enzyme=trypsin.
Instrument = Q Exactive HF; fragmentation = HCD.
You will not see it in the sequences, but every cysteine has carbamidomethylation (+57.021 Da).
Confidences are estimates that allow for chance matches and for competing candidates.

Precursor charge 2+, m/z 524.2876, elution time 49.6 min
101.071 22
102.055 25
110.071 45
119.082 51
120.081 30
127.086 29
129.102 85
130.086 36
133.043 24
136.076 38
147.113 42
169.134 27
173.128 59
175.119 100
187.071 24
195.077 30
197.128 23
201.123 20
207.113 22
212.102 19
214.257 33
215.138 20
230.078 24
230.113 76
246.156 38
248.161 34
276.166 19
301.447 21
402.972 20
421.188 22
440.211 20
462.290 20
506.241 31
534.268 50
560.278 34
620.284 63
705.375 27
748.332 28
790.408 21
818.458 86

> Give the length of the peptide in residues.
Its length is 9 residues.

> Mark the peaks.
101.071 imm(Q)
102.055 imm(E)
129.102 y1-H2O
130.086 y1-NH3
147.113 y1
212.102 b2-H2O
230.113 b2
248.161 y2
440.211 b4-NH3
462.290 y4
705.375 y6
818.458 y7

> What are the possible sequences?
TQLNETLTK
How sure: 99%
Other candidates: -